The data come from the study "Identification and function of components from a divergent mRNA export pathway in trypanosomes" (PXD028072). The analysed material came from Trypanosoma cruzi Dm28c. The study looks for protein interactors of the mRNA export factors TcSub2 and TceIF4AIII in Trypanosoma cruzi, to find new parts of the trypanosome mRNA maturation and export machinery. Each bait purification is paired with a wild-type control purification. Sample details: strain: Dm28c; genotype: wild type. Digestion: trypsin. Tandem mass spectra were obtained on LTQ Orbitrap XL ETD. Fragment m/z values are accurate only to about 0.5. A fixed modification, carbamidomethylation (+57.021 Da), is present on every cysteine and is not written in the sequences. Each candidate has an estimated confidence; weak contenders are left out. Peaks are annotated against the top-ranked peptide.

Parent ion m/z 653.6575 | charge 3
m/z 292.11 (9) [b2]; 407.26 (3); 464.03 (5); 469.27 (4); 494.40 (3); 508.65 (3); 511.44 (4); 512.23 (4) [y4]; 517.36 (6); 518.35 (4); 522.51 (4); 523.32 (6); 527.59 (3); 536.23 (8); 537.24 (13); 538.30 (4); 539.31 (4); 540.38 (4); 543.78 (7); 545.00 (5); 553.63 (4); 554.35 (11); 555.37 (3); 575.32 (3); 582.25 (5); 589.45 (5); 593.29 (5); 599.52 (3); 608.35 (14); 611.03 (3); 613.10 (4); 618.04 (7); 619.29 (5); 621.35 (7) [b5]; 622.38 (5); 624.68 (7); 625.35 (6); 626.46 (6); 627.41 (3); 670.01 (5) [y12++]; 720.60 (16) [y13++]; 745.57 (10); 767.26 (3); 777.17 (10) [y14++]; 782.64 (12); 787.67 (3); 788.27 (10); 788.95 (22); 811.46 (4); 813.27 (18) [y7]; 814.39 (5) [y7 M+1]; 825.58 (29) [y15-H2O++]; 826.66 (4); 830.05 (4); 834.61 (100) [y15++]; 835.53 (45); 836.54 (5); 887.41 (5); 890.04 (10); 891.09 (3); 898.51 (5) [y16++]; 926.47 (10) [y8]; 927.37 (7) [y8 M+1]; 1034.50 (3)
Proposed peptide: YQS[Formyl]LTNQAVLGDESHLR [0.85]
Molecular formula: C83H131N25O30 | Matched intensity: 40% | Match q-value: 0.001 | Precursor neutral mass: 1957.951 Da | Stretches of unproven order: N6-V9, G11-E13, S14-R17